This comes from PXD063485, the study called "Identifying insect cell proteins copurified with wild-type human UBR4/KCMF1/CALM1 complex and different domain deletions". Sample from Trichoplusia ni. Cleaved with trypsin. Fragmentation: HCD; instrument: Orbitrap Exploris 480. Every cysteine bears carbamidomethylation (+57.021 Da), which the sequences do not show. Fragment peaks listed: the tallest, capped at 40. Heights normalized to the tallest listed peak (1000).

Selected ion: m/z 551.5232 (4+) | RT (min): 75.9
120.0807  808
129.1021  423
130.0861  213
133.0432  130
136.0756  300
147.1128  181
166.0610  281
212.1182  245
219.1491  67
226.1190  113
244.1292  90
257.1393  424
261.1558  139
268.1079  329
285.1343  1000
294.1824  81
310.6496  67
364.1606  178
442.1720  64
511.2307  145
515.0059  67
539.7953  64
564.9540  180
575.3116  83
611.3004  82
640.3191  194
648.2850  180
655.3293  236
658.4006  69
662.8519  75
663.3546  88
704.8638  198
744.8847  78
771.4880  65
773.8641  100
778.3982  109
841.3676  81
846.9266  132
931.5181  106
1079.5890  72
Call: FHPEHFVCAFCLRQLNK
Probability correct: 99%
PTMs: only the fixed ones
Mass error: +1.0 ppm
Intensity explained: 71%
Cleavages seen: 12 of 16
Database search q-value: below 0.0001
Protein match: Paxillin isoform X2 (LOC113506681, A0A7E5WWU4)
Residues: 597-613
Order taken from the database: F1-H2, P3-E4, R13-L15
Annotated peaks: 147.1128 [y1], 261.1558 [y2], 658.4006 [y5], 771.4880 [y6], 931.5181 [y7], 539.7953 [y8²⁺], 575.3116 [y9²⁺], 655.3293 [y10²⁺], 704.8638 [y11²⁺], 778.3982 [y12²⁺], 846.9266 [y13²⁺], 564.9540 [y13³⁺], 640.3191 [y15³⁺], 285.1343 [b2], 511.2307 [b4], 648.2850 [b5], 129.1021 [y1-H2O], 130.0861 [y1-NH3], 244.1292 [y2-NH3], 257.1393 [a2], 364.1606 [internal HPE], 120.0807 [immonium F], 133.0432 [immonium C(cam)]